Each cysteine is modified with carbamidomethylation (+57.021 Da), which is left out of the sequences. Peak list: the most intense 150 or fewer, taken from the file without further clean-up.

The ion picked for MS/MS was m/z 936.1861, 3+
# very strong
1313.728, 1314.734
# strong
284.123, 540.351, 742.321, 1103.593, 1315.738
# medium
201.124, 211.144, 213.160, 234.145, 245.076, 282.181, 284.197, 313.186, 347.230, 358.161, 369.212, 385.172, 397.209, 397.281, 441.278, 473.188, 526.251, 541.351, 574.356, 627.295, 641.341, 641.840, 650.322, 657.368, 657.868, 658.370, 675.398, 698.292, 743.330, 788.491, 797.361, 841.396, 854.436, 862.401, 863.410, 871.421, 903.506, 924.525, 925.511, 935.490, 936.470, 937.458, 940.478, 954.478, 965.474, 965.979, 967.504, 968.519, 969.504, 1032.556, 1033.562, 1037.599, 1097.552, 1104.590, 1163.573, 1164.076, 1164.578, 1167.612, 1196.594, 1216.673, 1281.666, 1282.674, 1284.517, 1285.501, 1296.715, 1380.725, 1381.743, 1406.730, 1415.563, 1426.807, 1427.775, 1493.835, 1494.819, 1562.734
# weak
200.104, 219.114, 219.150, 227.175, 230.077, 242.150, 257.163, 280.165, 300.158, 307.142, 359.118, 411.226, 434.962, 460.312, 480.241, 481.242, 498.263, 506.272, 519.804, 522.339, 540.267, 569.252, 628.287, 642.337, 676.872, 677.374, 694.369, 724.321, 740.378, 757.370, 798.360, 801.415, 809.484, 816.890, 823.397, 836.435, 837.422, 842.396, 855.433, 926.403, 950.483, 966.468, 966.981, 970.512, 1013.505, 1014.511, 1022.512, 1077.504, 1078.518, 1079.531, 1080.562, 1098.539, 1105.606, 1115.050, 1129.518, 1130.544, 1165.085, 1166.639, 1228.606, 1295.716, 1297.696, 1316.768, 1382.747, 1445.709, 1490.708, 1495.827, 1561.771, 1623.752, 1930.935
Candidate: LAQKVPTADLEDVLPLAEDITNILSK
Probability correct: 99%
Mods: none
Calculated mass: 2805.5375 Da
Precursor mass error: -0.4 ppm
Intensity explained: 51%
Bond coverage: 20 of 25
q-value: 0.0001
Fragment annotation:
AQ internal: 200.104
LS internal: 201.124
LP internal: 211.144
VL internal: 213.160
IL internal: 227.175
y2: 234.145
ED internal: 245.076
QK internal: 257.163
PLA internal: 282.181
ADL internal: 300.158
b3: 313.186
y3: 347.230
DLE internal: 358.161
VPTA internal: 369.212
PTAD internal: 385.172
PLAE internal: 411.226
b4: 441.278
y4: 460.312
DLED internal: 473.188
b5-18: 522.339
PLAED internal: 526.251
b5: 540.351
b5 13C: 541.351
y5: 574.356
PTADLE internal: 627.295
b12^2: 641.341
b12^2 13C: 641.840
b12^2 13C2: 642.337
y12^2: 657.368
y12^2 13C: 657.868
y12^2 13C2: 658.370
y6: 675.398
y7: 788.491
b8: 809.484
y8: 903.506
b9: 924.525
y9: 1032.556
y9 13C: 1033.562
b10: 1037.599
y10: 1103.593
y10 13C: 1104.590
b11: 1166.639
y11: 1216.673
b12: 1281.666
b12 13C: 1282.674
y12-18: 1295.716
y12-17: 1296.715
y12: 1313.728
y12 13C: 1314.734
y12 13C2: 1315.738
b13: 1380.725
y13: 1426.807
b14: 1493.835

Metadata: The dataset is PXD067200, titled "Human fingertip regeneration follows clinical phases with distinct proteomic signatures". Sample species: Homo sapiens. Experimental condition: material: wound fluid; clinical group: fingertip amputation wound; treatment: silicone finger cap. Protein cleavage by trypsin. The peptides were measured on Q Exactive HF.